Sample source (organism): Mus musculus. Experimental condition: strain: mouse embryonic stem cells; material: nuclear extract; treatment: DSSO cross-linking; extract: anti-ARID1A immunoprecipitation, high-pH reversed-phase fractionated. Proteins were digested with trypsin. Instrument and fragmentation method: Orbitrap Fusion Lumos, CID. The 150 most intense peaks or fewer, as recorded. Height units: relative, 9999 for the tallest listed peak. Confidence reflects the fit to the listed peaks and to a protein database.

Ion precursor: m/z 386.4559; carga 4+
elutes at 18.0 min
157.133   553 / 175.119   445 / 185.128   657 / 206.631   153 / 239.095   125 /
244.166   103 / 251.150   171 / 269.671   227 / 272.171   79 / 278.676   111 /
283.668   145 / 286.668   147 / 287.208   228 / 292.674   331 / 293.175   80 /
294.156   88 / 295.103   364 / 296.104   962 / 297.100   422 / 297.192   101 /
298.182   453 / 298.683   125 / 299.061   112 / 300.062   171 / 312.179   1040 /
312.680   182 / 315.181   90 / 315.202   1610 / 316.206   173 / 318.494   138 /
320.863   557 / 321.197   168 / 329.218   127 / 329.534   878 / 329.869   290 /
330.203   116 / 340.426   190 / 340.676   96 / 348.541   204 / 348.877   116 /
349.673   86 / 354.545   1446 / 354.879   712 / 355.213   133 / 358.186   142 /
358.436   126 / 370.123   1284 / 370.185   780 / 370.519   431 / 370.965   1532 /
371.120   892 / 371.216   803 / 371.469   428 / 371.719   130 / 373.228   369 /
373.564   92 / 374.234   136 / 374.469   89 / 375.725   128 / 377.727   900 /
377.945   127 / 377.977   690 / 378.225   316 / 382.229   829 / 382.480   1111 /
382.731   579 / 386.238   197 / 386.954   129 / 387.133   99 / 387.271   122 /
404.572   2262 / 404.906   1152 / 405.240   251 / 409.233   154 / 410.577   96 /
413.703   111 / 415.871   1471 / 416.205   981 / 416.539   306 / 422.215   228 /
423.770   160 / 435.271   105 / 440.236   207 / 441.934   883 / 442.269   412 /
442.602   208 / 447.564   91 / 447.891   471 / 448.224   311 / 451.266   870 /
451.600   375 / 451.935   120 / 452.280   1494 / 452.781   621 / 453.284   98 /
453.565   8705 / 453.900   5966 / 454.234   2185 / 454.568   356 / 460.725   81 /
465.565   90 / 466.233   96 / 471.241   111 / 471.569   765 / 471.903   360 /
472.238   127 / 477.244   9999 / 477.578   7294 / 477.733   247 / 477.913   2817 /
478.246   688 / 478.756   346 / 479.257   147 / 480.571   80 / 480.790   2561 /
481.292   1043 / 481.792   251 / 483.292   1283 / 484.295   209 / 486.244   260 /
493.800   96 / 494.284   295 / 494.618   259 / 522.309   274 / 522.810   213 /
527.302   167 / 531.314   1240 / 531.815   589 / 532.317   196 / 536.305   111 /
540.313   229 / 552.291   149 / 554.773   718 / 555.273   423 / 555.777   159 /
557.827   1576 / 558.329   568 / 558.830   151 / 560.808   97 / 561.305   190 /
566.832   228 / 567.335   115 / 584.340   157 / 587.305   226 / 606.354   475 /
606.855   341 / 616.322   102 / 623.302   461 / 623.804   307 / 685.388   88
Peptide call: IAIHHQQQFQHR (confident)
Mods: none | Precursor error: -1.2 ppm | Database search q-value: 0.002 | Protein's organism: Mus musculus | Precursor neutral mass: 1541.794 Da | Peptide ends: one end was not made by the enzyme
Marked peaks: a2 157.13; y1 175.12; b2 185.13; internal-IH 251.15; b5²⁺ 286.67; y4²⁺ 294.16; y2 312.18; y10⁴⁺ 340.43; y10⁴⁺+i 340.68; y5-NH3²⁺ 349.67; y5²⁺ 358.19; y8³⁺ 370.19; y8³⁺+i 370.52; y6-NH3²⁺ 413.70; y9³⁺ 415.87; y9³⁺+i 416.21; y9³⁺+2i 416.54; y6²⁺ 422.22; b4 435.27; y3 440.24; y10³⁺ 453.57; y10³⁺+i 453.90; y10³⁺+2i 454.23; y10³⁺+3i 454.57; y11³⁺ 477.24; y11³⁺+i 477.58; y7-NH3²⁺ 477.73; y11³⁺+2i 477.91; y11³⁺+3i 478.25; b8²⁺ 478.76; b8²⁺+i 479.26; y7²⁺ 486.24; b9²⁺ 552.29; y8²⁺ 554.77; y8²⁺+i 555.27; y8²⁺+2i 555.78; y4 587.31; b10²⁺ 616.32; y9²⁺ 623.30; y9²⁺+i 623.80